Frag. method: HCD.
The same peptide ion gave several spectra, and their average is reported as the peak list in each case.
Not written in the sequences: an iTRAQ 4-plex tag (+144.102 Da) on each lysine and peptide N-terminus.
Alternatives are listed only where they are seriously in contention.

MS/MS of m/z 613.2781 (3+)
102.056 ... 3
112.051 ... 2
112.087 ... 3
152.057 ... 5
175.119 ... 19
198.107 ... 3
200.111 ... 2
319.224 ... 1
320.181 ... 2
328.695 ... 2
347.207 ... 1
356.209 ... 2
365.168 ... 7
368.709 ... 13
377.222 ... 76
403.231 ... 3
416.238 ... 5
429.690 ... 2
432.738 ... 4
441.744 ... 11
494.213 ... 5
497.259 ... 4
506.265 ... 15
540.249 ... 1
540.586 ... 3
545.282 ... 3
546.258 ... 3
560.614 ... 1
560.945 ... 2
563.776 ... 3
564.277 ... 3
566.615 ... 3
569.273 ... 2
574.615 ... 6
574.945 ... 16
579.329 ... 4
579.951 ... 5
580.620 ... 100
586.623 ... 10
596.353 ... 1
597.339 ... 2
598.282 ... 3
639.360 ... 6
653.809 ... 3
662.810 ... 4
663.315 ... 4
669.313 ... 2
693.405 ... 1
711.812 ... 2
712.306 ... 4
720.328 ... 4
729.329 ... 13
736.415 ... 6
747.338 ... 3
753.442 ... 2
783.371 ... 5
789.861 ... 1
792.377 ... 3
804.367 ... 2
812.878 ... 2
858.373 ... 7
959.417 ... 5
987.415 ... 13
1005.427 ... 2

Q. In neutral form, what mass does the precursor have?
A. Neutral mass: 1836.812 Da; formula: (m/z − 1.00728) × 3.

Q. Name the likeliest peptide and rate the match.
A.
- RDES[Phospho]DEEPPRVER | 0.99

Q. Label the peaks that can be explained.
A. p-H3PO4+++ at 580.620, y6++ at 377.222, y1 at 175.119, y8++ at 506.265, b5-H3PO4 at 729.329, b7-H3PO4 at 987.415, y6-NH3++ at 368.709, y7++ at 441.744, b5-H3PO4++ at 365.168, b6-H3PO4 at 858.373, y6-NH3 at 736.415, y5-NH3 at 639.360, b12-H3PO4++ at 783.371, b2 at 416.238, b7-H3PO4++ at 494.213, y11-H3PO4++ 13C at 663.315, y12-H3PO4++ at 720.328, y8-H2O++ at 497.259, y7-H2O++ at 432.738, y11-H3PO4++ at 662.810, int(PPRVE) at 579.329, b3 at 545.282, y9++ 13C at 564.277, y9++ at 563.776, y10-H3PO4++ at 598.282, R-NH3 immonium at 112.087, E immonium at 102.056, y3 at 403.231, b6-H3PO4++ at 429.690, b2-NH3++ at 200.111, y5-NH3++ at 320.181, y5++ at 328.695, y6 at 753.442, b10-H3PO4++ at 669.313